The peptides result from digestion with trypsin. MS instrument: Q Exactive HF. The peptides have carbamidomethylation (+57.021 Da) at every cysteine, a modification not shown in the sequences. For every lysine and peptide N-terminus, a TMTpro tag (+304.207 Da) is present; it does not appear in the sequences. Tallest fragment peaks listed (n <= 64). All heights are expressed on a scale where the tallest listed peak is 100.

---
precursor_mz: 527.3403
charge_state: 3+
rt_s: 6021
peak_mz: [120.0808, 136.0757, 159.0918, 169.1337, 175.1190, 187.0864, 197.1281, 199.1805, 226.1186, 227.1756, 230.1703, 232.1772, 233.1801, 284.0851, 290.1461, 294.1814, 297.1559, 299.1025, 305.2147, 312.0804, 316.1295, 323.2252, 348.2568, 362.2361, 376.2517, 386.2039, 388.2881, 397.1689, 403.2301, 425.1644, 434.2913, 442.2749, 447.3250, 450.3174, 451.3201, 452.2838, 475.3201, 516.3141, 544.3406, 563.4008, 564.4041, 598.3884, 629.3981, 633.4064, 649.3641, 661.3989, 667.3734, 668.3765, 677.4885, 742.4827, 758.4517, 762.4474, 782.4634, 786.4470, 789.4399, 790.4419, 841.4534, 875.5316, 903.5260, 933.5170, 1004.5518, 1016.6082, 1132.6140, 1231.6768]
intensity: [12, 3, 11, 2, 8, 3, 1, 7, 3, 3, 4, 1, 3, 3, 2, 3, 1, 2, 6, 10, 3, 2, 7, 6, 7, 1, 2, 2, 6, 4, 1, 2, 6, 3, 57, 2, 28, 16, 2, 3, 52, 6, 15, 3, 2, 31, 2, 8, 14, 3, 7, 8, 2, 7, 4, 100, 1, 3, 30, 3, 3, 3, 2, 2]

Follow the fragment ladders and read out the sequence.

The precursor has m/z 527.3403 and charge 3+, which gives a neutral mass of 1578.999 Da.

From a start of water plus a proton (19.018), the y ions read from the C-terminal end:
y1 451.3201: +432.3023 = K(+304.21)
y2 564.4041: +113.0840 = L/I
y3 677.4885: +113.0844 = L/I
Final y -> MH+: 902.52 = a stretch that the mass alone does not identify

b series from the N-terminal end, starting value H+ (1.007):
b1 362.2361: +361.2288 = G with the terminal +304.21
b2 475.3201: +113.0840 = L/I
b3 661.3989: +186.0788 = W
b4 790.4419: +129.0430 = E
b5 903.5260: +113.0841 = L/I
b6 1016.6082: +113.0822 = L/I
Delta mass, final b ion to full peptide (MH+ minus water): 545.39 = maybe K(+304.21) + L/I; order not shown

Peptide matched to the spectrum: GIWELLLK, computed mass 1578.999 Da. These steps cannot tell L from I.

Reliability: confident
Peaks accounted for: immonium W (159.0918), internal LL-CO (199.1805), internal LL (227.1756), whole tag (305.2147), internal WE (316.1295), b1 (362.2361), y1-NH3 (434.2913), a2 (447.3250), y1 (451.3201), b2 (475.3201), y6-H2O 2+ (544.3406), y2 (564.4041), a3 (633.4064), b3 (661.3989), y3 (677.4885), a4 (762.4474), b4 (790.4419), a5 (875.5316), b5 (903.5260), b6 (1016.6082)